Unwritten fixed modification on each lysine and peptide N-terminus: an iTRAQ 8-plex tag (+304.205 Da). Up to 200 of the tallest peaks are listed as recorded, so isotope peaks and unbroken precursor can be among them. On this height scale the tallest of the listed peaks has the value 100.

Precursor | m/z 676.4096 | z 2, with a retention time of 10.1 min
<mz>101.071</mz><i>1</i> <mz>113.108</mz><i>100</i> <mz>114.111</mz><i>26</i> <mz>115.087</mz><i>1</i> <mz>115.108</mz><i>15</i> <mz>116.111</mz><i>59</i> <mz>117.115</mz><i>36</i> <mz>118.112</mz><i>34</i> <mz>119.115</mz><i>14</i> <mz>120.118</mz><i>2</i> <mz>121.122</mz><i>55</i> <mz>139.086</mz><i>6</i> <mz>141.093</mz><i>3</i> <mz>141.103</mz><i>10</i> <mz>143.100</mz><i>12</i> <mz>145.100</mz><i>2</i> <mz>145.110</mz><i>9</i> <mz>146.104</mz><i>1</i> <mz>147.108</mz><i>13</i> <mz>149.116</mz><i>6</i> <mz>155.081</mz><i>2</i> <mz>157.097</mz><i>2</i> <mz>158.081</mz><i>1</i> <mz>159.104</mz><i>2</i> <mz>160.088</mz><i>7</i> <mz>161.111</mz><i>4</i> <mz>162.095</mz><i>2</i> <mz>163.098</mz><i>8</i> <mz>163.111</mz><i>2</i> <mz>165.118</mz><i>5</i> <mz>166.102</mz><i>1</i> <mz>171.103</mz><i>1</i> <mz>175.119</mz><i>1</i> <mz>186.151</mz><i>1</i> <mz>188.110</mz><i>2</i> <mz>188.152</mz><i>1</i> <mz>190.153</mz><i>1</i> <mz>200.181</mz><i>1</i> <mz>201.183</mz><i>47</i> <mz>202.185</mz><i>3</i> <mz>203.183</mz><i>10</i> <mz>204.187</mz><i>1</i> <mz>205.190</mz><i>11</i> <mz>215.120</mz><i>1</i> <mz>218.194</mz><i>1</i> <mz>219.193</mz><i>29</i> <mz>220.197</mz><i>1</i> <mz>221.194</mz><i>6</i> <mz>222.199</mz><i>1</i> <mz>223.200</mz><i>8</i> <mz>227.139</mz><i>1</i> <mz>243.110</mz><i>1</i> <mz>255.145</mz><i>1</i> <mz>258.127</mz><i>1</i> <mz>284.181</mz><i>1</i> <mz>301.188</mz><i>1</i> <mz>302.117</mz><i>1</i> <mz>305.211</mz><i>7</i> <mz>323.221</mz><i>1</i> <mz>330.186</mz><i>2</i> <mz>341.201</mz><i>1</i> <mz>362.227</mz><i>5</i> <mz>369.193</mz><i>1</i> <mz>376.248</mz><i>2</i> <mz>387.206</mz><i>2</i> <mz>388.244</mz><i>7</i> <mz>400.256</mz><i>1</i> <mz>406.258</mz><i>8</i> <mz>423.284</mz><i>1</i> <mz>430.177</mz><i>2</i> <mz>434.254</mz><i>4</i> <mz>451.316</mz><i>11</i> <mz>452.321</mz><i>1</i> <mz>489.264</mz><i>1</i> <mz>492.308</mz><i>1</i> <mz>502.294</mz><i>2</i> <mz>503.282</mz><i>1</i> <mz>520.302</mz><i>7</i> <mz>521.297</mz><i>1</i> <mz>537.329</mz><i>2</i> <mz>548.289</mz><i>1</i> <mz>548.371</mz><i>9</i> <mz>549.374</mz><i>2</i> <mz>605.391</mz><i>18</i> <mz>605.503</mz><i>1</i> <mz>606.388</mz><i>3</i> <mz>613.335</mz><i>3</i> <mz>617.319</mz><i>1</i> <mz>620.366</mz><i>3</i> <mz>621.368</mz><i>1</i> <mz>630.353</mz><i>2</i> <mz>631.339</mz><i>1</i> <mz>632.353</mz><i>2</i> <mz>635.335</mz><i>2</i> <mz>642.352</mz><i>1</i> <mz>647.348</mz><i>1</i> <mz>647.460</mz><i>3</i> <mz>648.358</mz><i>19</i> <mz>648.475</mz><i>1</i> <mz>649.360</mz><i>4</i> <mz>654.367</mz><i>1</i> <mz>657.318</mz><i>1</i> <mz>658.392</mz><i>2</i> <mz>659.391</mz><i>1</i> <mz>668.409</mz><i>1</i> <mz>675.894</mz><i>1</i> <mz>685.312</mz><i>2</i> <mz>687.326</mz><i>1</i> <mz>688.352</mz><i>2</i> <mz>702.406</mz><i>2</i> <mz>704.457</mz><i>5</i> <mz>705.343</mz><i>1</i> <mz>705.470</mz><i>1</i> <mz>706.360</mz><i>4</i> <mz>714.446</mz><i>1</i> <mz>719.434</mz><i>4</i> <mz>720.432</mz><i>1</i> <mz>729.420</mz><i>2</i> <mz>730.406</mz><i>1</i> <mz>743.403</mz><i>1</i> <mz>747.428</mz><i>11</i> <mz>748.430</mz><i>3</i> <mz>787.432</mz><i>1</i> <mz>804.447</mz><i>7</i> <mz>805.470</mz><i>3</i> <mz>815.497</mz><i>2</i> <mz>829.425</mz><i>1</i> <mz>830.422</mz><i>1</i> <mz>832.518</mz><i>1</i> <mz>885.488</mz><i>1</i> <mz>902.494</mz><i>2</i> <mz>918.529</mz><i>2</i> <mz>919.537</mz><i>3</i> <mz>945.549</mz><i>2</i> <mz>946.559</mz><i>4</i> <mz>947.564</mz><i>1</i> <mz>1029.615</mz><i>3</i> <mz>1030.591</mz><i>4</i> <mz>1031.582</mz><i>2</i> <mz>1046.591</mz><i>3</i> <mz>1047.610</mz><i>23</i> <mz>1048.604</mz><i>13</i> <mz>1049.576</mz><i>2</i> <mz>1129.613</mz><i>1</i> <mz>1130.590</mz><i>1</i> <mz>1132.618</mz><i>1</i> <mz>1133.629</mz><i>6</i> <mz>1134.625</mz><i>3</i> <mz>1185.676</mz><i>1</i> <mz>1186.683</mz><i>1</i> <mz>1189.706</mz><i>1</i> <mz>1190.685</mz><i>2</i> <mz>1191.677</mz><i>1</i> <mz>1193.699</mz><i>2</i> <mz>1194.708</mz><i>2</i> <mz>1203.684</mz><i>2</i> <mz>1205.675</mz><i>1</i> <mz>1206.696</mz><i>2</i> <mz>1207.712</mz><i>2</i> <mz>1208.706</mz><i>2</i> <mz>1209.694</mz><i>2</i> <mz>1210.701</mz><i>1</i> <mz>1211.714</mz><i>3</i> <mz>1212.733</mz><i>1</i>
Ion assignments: 451.316 y1 +K, 548.371 y2 +P, 605.391 y3 +G, 704.457 y4 +V, 832.518 y5 +Q, 946.559 y6 +N, 406.258 b1 +T, 520.302 b2 +N, 648.358 b3 +Q, 747.428 b4 +V, 804.447 b5 +G, 815.497 y5-NH3, 502.294 b2-H2O, 503.282 b2-NH3, 630.353 b3-H2O, 631.339 b3-NH3, 729.420 b4-H2O, 730.406 b4-NH3, 787.432 b5-NH3, 492.308 a2, 620.366 a3, 719.434 a4, 101.071 Imm-Q, 305.211 intact tag, 113.108 reporter ion, 114.111 reporter ion, 115.108 reporter ion, 116.111 reporter ion, 117.115 reporter ion, 118.112 reporter ion, 119.115 reporter ion, 120.118 reporter ion, 121.122 reporter ion, 452.321 y1 isotope, 549.374 y2 isotope, 606.388 y3 isotope, 621.368 a3 isotope, 649.360 b3 isotope, 720.432 a4 isotope, 748.430 b4 isotope, 947.564 y6 isotope
Top candidate: TNQVGPK
Match confidence: firm
Modified residues: only the fixed ones
Formula: C45[13C]14H102N16[15N]2O17
Theoretical neutral mass: 1350.8081 Da
Precursor error: -2.5 ppm

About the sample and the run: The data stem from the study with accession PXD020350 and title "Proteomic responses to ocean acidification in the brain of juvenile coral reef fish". Species sampled: Acanthochromis polyacanthus. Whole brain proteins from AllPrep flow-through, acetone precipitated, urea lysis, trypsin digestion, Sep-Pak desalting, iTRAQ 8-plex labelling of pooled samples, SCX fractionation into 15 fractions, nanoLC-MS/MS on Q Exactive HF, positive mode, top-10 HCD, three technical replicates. The sample: material: whole brain; time: juvenile, 5 weeks old; extract: protein, tryptic peptides, SCX fractionated; mixed channels: control and elevated CO2 (short-term, long-term, inter-generational) for sensitive and tolerant parental phenotypes. The protease used was trypsin. Instrument = Q Exactive HF.